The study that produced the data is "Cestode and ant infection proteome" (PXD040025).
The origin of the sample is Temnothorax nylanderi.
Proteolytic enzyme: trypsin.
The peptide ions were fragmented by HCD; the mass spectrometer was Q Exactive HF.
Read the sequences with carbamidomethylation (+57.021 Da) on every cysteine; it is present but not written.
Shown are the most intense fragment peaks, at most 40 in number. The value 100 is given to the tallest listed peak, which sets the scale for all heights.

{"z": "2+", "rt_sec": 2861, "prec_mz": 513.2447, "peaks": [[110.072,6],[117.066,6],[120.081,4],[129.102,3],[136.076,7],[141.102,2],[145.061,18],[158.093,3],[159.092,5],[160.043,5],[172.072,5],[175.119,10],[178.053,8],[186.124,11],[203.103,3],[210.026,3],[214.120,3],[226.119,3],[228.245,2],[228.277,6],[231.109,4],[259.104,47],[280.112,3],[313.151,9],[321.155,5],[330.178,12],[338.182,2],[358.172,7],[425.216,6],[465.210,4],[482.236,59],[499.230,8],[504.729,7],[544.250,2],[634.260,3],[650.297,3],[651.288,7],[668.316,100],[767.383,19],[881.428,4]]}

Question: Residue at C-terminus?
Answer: Arginine, symbol R.

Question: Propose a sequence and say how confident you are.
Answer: SGNVWGSYR
ID confidence: very high

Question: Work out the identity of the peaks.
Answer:
* 175.119 = y(1)
* 338.182 = y(2)
* 425.216 = y(3)
* 482.236 = y(4)
* 668.316 = y(5)
* 767.383 = y(6)
* 881.428 = y(7)
* 145.061 = b(2)
* 259.104 = b(3)
* 358.172 = b(4)
* 544.250 = b(5)
* 158.093 = y(1)-17
* 321.155 = y(2)-17
* 465.210 = y(4)-17
* 651.288 = y(5)-17
* 117.066 = a(2)
* 231.109 = a(3)
* 330.178 = a(4)
* 504.729 = parent-17(2+)
* 172.072 = internal-GN
* 186.124 = internal-NV-28
* 214.120 = internal-NV
* 136.076 = imm(Y)
* 159.092 = imm(W)